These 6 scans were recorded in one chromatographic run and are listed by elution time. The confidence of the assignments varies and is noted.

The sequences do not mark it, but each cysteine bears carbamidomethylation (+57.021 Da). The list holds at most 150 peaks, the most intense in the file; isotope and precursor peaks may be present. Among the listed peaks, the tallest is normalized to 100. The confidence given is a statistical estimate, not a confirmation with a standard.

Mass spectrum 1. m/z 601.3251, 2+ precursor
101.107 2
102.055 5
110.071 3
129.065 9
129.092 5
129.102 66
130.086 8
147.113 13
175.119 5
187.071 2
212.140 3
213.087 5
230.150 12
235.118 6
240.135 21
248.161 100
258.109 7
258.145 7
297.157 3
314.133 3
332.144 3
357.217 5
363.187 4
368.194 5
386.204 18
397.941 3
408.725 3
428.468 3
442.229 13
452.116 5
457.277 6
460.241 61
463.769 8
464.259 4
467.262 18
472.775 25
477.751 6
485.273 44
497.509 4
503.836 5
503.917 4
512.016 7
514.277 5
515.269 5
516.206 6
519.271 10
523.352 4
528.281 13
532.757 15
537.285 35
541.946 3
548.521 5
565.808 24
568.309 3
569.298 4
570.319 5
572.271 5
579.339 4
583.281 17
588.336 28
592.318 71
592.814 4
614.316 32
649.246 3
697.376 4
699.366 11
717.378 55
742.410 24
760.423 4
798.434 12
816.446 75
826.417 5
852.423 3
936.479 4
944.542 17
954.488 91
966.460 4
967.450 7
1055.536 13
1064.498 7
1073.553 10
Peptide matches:
  QEKAQARSQR (0.25)
Matched peaks: 101.11 = imm K, 102.06 = imm E, 175.12 = y(1), 258.11 = b(2), 368.19 = b(3)-H2O, 386.20 = b(3), 408.73 = y(7)++, 463.77 = y(8)-H2O++, 464.26 = y(8)-NH3++, 472.78 = y(8)++, 592.32 = parent-H2O++, 592.81 = parent-H2O++ M+1, 798.43 = y(7)-H2O, 816.45 = y(7), 944.54 = y(8)

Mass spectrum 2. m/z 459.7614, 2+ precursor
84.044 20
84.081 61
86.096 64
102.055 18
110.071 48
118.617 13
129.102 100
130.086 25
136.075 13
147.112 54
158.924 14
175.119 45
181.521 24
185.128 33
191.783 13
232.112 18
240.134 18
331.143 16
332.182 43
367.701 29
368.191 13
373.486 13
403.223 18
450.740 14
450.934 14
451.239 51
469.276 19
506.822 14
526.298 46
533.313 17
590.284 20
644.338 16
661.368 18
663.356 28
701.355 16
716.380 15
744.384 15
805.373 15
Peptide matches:
  LAAHGPPGAK (0.98)
Protein: DNA-(apurinic or apyrimidinic site) endonuclease (APE, S8EWW1)
Taxon: Toxoplasma gondii
Matched peaks: 84.08 = imm K-NH3, 86.10 = imm L/I, 110.07 = imm H, 129.10 = y(1)-H2O, 130.09 = y(1)-NH3, 147.11 = y(1), 185.13 = b(2), 332.18 = y(7)++, 367.70 = y(8)++, 403.22 = y(9)++, 469.28 = y(5), 526.30 = y(6), 663.36 = y(7)

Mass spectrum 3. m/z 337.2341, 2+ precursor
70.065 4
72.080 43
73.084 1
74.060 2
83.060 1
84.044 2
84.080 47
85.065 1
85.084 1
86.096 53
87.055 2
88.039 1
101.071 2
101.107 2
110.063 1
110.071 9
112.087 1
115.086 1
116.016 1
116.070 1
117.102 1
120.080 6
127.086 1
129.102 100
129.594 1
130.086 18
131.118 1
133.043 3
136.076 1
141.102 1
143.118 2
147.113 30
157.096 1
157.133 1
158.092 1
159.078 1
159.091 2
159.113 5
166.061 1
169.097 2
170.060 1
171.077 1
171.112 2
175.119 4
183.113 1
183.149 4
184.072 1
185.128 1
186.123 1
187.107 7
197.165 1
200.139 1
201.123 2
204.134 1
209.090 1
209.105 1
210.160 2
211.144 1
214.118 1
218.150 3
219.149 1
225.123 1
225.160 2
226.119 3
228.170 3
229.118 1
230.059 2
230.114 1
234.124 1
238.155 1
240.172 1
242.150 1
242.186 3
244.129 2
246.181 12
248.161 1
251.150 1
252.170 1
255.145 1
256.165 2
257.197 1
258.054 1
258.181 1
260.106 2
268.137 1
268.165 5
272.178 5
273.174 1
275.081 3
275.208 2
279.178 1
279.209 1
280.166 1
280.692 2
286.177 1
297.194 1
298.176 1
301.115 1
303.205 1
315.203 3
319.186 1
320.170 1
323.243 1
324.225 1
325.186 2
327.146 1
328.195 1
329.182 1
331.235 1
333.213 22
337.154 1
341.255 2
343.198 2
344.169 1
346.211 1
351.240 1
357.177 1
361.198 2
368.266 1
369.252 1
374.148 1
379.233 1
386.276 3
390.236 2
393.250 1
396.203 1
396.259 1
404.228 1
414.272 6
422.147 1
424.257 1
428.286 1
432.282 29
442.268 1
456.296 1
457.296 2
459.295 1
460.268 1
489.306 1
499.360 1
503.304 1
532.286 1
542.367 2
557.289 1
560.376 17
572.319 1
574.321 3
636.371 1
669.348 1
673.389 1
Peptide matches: none found

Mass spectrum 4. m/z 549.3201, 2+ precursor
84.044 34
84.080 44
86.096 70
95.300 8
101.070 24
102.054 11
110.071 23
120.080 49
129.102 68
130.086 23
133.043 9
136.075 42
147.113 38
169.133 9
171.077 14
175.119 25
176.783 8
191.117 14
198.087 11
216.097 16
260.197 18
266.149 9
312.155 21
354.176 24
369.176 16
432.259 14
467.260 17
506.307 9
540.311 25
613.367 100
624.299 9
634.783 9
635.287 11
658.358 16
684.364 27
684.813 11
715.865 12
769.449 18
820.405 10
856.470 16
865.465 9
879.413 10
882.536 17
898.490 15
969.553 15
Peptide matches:
  QSLGVPQQLK (0.95)
Protein: RING-type domain-containing protein (TGME49_292235, S8EXE1)
Taxon: Toxoplasma gondii
Matched peaks: 84.04 = imm Q-NH3, 84.08 = imm K-NH3, 86.10 = imm L/I, 101.07 = a(1), 129.10 = y(1)-H2O, 130.09 = y(1)-NH3, 147.11 = y(1), 198.09 = b(2)-H2O, 216.10 = b(2), 260.20 = y(2), 312.16 = b(3)-NH3, 354.18 = int(PQQ), 369.18 = b(4)-NH3, 467.26 = b(5)-H2O, 540.31 = parent-H2O++, 613.37 = y(5), 769.45 = y(7), 882.54 = y(8)

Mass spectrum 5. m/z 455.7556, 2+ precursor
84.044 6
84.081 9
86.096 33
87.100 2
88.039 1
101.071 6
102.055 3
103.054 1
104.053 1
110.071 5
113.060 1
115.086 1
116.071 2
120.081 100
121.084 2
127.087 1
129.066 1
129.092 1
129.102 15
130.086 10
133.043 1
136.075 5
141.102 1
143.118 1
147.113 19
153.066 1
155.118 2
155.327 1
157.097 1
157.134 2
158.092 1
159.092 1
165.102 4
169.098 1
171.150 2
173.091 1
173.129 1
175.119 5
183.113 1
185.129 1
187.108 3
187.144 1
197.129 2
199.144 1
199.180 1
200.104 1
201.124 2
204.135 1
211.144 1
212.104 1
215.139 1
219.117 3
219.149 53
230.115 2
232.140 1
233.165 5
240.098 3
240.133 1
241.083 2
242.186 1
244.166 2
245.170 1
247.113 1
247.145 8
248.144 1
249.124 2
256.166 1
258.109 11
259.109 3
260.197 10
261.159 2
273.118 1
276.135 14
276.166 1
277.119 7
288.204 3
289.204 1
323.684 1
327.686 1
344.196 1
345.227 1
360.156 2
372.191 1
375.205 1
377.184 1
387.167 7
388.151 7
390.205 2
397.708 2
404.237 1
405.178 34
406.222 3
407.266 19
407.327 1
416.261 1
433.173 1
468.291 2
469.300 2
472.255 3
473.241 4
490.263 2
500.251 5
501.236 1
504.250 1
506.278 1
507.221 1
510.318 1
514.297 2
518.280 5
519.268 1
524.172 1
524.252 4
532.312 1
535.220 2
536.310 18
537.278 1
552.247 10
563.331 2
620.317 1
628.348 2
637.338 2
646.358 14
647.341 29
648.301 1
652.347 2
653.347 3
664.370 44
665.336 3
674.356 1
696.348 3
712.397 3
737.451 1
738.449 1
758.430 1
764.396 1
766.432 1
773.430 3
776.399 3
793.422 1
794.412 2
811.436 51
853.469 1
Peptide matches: unknown

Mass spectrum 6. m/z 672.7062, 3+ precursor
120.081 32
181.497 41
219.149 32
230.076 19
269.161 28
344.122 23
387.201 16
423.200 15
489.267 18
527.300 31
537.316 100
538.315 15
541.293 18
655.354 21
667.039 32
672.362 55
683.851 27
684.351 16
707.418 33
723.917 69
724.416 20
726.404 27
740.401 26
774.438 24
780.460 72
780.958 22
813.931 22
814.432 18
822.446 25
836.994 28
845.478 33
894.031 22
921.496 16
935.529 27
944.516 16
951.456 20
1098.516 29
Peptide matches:
  SSVSAVASRVLSRSVAFHR (0.55)
Matched peaks: 120.08 = imm F, 667.04 = parent-NH3+++, 921.50 = b(18)++, 944.52 = b(10)

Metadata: The sample was taken from Toxoplasma gondii ME49. Conditions of this sample: strain: ME49; extract: in-gel tryptic digest. The enzyme used for digestion was trypsin. The measurements were made on Orbitrap Eclipse.